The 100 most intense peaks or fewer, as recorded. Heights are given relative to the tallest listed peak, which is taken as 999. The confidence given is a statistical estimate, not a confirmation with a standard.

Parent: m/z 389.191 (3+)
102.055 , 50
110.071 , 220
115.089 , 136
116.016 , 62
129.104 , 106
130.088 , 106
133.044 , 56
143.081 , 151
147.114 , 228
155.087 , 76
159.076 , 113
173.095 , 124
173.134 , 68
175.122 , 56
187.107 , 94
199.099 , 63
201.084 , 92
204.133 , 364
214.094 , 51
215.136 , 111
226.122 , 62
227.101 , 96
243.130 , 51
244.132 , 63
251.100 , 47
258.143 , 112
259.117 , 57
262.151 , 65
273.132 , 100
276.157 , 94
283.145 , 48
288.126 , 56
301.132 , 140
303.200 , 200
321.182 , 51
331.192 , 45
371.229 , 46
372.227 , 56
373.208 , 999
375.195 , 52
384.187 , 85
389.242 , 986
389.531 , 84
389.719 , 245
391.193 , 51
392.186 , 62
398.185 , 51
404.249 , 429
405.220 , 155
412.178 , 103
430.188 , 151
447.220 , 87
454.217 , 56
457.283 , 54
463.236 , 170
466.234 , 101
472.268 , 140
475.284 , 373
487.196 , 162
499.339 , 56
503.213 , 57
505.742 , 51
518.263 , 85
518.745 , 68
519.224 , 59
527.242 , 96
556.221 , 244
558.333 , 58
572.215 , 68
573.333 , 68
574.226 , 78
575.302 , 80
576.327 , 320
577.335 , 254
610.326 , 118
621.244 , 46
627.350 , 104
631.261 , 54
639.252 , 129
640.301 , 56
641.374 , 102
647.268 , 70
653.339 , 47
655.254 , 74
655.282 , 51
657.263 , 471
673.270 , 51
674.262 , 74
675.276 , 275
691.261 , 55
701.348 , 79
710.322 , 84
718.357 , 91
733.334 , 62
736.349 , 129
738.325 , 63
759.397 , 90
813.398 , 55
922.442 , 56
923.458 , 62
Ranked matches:
  AATGEC[Carbamidomethyl]TATVGK, almost certain, 99%
Mods: carbamidomethylation on C6
Elemental formula: C46H80N14O19S
Cleavages seen: 9 of 11
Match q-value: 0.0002
Organism: Homo sapiens
Measured neutral mass: 1164.551 Da
Identified fragments:
102.055  immonium E
130.088  y1-NH3
133.044  immonium C(cam)
143.081  b2
147.114  y1
187.107  y2-NH3
204.133  y2
226.122  b3-H2O
244.132  b3
258.143  internal TVG
283.145  b4-H2O
303.200  y3
373.208  internal TATV
404.249  y4
412.178  b5-H2O
430.188  b5
457.283  y5-H2O
475.284  y5
558.333  y6-H2O
572.215  b6-H2O
576.327  y6
673.270  b7-H2O
691.261  b7
718.357  y7-H2O
736.349  y7
922.442  y9

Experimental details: The study's record names Homo sapiens and Trypanosoma cruzi cruzi. The digesting enzyme was trypsin. Instrument of acquisition: TripleTOF 6600.